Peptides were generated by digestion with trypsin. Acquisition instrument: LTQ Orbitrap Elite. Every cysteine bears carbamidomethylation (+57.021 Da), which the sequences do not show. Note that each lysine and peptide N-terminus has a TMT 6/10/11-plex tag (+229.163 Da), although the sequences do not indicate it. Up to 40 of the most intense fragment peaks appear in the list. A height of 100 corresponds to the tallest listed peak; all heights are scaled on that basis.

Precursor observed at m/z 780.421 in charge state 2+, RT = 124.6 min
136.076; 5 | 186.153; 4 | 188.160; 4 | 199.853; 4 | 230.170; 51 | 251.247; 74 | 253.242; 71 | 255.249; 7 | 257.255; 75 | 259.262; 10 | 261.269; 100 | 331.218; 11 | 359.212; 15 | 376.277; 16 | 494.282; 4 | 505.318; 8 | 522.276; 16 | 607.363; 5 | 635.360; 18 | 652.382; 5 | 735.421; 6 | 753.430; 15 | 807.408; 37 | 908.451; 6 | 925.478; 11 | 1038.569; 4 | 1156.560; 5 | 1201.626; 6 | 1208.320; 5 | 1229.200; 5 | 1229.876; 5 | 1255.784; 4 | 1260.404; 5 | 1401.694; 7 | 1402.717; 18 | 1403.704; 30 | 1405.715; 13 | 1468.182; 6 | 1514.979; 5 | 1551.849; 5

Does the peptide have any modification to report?
No.

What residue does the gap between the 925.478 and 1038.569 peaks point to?
The spacing of 113.091 matches leucine or isoleucine (L/I), whose residue mass is 113.084.

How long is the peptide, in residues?
A total of 9 residues.

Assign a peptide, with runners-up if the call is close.
1. EYLGDTFEK: very high, 99%

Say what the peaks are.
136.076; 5 Y immonium | 186.153; 4 n/a | 188.160; 4 n/a | 199.853; 4 n/a | 230.170; 51 whole tag | 251.247; 74 n/a | 253.242; 71 n/a | 255.249; 7 n/a | 257.255; 75 n/a | 259.262; 10 n/a | 261.269; 100 n/a | 331.218; 11 a1 | 359.212; 15 b1 | 376.277; 16 y1 | 494.282; 4 a2 | 505.318; 8 y2 | 522.276; 16 b2 | 607.363; 5 a3 | 635.360; 18 b3 | 652.382; 5 y3 | 735.421; 6 y4-H2O | 753.430; 15 y4 | 807.408; 37 b5 | 908.451; 6 b6 | 925.478; 11 y6 | 1038.569; 4 y7 | 1156.560; 5 n/a | 1201.626; 6 y8 | 1208.320; 5 n/a | 1229.200; 5 n/a | 1229.876; 5 n/a | 1255.784; 4 n/a | 1260.404; 5 n/a | 1401.694; 7 n/a | 1402.717; 18 n/a | 1403.704; 30 n/a | 1405.715; 13 n/a | 1468.182; 6 n/a | 1514.979; 5 n/a | 1551.849; 5 n/a

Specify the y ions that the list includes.
y1, y2, y3, y4, y6, y7 and y8.

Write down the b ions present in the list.
b1, b2, b3, b5 and b6.

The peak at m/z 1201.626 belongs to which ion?
mz=1201.626; ion=y8; description=the last 8 residues (YLGDTFEK), charge 1+

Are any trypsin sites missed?
Missed sites: 0.